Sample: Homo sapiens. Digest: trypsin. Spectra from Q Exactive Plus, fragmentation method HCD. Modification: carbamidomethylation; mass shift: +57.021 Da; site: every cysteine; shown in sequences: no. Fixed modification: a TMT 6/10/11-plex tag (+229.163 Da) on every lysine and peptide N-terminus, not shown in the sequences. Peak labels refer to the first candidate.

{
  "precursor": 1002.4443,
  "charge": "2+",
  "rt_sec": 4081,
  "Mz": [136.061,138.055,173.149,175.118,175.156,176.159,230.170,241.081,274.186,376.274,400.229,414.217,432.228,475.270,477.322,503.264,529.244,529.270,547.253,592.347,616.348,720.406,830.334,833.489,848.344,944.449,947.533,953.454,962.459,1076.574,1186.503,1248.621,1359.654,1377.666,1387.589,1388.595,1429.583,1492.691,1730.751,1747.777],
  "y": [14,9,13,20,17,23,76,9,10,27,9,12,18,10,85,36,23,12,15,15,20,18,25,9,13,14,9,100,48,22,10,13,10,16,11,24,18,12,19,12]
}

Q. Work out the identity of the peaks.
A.
- y1 +K, 376.274
- y2 +T, 477.322
- y3 +D, 592.347
- y4 +Q, 720.406
- y5 +L, 833.489
- y6 +N, 947.533
- y7 +E, 1076.574
- y9 +GD, 1248.621
- y10 +E, 1377.666
- y11 +D, 1492.691
- y10-18, 1359.654
- b2-98, 414.217
- b3-98, 529.244
- b6-98, 830.334
- b9-98, 1186.503
- b11-98, 1429.583
- prec-98^2+, 953.454
- whole tag, 230.170

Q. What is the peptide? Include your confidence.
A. S(+79.97)DDEGDENLQDTK [99%]